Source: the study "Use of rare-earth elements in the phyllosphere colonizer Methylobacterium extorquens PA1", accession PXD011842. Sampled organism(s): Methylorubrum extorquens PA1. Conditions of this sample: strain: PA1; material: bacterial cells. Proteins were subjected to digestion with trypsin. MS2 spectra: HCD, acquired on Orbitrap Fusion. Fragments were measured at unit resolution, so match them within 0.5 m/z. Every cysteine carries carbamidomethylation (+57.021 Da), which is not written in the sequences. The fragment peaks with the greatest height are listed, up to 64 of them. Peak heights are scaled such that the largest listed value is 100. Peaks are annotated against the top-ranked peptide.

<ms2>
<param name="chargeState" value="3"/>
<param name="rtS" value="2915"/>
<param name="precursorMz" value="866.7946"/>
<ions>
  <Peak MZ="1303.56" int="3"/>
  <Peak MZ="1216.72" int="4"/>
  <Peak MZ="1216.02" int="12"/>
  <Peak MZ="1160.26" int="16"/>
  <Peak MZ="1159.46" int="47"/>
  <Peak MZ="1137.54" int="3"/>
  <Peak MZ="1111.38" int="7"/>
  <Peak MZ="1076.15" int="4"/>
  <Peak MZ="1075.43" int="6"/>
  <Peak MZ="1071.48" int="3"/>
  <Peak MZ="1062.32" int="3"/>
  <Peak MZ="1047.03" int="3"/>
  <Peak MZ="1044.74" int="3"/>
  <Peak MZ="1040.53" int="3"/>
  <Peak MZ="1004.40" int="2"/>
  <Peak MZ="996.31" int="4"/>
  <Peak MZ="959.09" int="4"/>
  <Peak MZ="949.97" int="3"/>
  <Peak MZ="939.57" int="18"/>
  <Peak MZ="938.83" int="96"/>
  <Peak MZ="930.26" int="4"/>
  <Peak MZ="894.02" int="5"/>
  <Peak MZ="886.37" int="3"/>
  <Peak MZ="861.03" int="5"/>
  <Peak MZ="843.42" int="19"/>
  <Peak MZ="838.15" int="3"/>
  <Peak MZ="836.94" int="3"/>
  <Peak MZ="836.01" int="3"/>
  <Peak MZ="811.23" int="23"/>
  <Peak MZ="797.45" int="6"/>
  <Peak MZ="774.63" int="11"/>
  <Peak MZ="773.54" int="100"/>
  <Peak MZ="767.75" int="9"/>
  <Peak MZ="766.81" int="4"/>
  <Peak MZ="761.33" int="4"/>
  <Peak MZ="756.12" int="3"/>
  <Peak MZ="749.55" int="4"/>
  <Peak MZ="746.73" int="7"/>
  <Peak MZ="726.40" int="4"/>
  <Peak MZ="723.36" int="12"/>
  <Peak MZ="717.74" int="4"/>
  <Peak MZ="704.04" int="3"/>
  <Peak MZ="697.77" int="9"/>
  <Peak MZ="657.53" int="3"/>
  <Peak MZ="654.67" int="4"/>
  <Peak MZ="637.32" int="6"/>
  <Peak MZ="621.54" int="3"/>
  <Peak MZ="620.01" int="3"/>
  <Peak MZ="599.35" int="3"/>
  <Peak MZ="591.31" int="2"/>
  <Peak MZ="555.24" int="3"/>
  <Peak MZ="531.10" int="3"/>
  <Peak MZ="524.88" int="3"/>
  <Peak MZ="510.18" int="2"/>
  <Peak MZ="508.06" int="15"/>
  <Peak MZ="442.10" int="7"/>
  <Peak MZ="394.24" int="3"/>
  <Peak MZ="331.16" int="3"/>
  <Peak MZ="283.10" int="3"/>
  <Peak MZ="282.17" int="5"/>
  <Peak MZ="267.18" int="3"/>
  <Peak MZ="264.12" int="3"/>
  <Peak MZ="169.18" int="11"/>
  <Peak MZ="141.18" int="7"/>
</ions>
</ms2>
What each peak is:
y2 +RR 331.16
y6 773.54
y8^2 +LQ 508.06
y12^2 697.77
y15^2 +GAA 797.45
y18^2 +PGK 938.83
y23^2 1159.46
y24^2 +L 1216.02
y24^3 811.23
y25^3 +P 843.42
b2 +AP 169.18
b3 +L 282.17
b8 723.36
b3-H2O 264.12
a2 141.18
y6 isotope 774.63
Rank 1: APLPAGTDPGKGAAPAPDLQEAELRR - almost certain
Mods: none | Molecular formula: C112H184N34O37 | Theoretical neutral mass: 2597.3562 Da | Mass error: +2.2 ppm | Matched intensity: 65% | Precursor neutral mass: 2597.362 Da | Order not shown by the fragments: P4-D8, P9-K11, G12-A14, P15-D18, L19-Q20, E21-L24